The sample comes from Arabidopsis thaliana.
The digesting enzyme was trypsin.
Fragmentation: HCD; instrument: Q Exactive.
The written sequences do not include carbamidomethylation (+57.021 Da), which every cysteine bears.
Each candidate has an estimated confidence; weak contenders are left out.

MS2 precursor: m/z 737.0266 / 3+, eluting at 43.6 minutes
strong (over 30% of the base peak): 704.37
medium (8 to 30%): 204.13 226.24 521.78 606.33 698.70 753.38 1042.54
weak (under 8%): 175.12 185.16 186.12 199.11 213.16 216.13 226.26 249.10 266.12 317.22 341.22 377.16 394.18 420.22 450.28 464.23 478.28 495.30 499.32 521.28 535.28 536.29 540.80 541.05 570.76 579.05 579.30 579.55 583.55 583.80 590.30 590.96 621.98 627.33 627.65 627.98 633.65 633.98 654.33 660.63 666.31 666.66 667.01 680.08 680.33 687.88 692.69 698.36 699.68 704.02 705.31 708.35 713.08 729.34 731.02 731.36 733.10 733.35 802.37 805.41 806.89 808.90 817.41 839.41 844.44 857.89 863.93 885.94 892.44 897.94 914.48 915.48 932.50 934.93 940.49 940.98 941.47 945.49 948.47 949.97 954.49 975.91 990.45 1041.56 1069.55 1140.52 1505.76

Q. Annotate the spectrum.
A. {"y2": 204.13, "y3": 317.22, "y10": 1140.52, "y10^2+": 570.76, "y14^2+": 802.37, "y16^2+": 934.93, "y17^3+": 666.31, "b2": 213.16, "b3": 341.22, "b4": 478.28, "b5": 606.33, "b8": 932.50, "b9": 1069.55, "b9^2+": 535.28, "b10^2+": 583.80, "b14^2+": 806.89, "y2-H2O": 186.12, "y5-H3PO4": 499.32, "y8-H3PO4": 844.44, "y9-H3PO4": 945.49, "y10-H3PO4": 1042.54, "y10-H3PO4^2+": 521.78, "y11-H3PO4^2+": 590.30, "y12-H3PO4^2+": 654.33, "y14-H3PO4": 1505.76, "y14-H3PO4^2+": 753.38, "y15-H3PO4^2+": 817.41, "y15-NH3^2+": 857.89, "y16-H3PO4^2+": 885.94, "y17-H3PO4^2+": 949.97, "y17-NH3^2+": 990.45, "b8-H2O": 914.48, "b16-H3PO4^2+": 897.94, "b17-H3PO4^2+": 954.49, "a2": 185.16, "a4": 450.28, "a9": 1041.56, "precursor-H3PO4^3+": 704.37, "precursor-H2O^3+": 731.02, "int PT": 199.11, "int QH": 266.12, "int QHQ": 394.18, "int HQPT": 464.23, "b8-H2O 13C": 915.48}

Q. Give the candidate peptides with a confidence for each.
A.
1. LVQHQPTQHPTSEELS(+79.97)IGK	probable, 95%